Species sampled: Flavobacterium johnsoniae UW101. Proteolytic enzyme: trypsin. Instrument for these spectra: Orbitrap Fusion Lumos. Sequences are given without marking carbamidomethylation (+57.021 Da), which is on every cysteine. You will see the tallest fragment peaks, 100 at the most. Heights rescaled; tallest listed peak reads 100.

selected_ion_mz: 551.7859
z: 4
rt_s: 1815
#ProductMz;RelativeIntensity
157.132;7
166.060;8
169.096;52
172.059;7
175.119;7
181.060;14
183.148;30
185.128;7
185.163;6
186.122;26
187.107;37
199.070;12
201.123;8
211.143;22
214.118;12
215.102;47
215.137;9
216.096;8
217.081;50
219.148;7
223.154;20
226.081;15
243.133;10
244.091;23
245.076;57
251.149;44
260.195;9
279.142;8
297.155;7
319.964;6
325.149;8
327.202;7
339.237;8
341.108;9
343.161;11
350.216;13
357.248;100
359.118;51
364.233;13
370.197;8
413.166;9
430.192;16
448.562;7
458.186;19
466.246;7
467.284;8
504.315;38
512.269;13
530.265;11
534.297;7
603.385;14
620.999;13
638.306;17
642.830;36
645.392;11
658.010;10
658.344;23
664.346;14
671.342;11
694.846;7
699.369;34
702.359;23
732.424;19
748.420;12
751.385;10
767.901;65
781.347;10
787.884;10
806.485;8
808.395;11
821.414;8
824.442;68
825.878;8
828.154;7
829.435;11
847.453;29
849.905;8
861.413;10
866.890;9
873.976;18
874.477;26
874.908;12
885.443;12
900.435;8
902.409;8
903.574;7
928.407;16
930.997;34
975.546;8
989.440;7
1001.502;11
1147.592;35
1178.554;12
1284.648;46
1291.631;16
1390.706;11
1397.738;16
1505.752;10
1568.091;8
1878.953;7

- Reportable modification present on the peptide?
  The answer is no.

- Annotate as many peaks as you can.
  260.195 y2
357.248 y3
504.315 y4
603.385 y5
732.424 y6
847.453 y7
975.546 y8
1147.592 y10
1284.648 y11
642.830 y11 2+
1397.738 y12
699.369 y12 2+
767.901 y13 2+
512.269 y13 3+
824.442 y14 2+
873.976 y15 2+
930.997 y16 2+
620.999 y16 3+
702.359 y18 3+
215.102 b2
458.186 b4
339.237 y3-H2O
829.435 y7-H2O
187.107 a2
430.192 a4
183.148 PI-CO internal
186.122 NV-CO internal
211.143 PI internal
214.118 NV internal
216.096 EN-CO internal
217.081 DE-CO internal
223.154 IH-CO internal
226.081 EN-H2O internal
244.091 EN internal
245.076 DE internal
251.149 IH internal
325.149 ENV-H2O internal
327.202 NVI internal
341.108 DEN-H2O internal
343.161 ENV internal
350.216 VIH internal
359.118 DEN internal
364.233 IHI internal
874.477 y15 2+ 13C

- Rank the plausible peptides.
  * VDENVIHIHGDKDEVFPIK	99%